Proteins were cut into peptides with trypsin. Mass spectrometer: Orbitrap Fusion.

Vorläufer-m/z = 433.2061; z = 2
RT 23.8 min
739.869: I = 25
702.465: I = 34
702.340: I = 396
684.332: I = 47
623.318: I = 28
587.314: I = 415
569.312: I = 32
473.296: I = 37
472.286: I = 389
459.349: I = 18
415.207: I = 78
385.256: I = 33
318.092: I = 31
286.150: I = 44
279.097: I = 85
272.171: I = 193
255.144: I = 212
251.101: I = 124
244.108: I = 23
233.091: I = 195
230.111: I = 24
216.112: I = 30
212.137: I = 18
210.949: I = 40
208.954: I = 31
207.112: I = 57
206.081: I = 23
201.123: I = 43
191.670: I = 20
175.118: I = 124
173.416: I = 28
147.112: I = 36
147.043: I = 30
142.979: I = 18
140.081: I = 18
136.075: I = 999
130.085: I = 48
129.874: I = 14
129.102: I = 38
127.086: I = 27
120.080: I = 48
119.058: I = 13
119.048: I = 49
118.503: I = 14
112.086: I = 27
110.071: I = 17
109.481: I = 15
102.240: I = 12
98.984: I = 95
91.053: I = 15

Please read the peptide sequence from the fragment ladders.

The neutral mass calculated from the precursor m/z 433.2061 and charge 2+ is 864.398 Da.

Start at 19.018 (water plus a proton) and follow the y series from the C-terminus:
y1 175.118: +156.100 = R
y2 272.171: +97.053 = P
y3 385.256: +113.085 = L/I
y4 472.286: +87.030 = S
y5 587.314: +115.028 = D
y6 702.340: +115.026 = D
Subtracting the last y ion from MH+: 163.06 = Y

YDDSIPR matches; calculated mass 864.398 Da. Caveat: nothing in these steps tells L from I.

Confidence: 99%
Peak labels:
immonium R-NH3 112.086
immonium Y 136.075
y1 175.118
internal SI 201.123
a2 251.101
y2-NH3 255.144
y2 272.171
b2 279.097
internal DDS 318.092
y3 385.256
y4 472.286
y5 587.314
y6-H2O 684.332
y6 702.340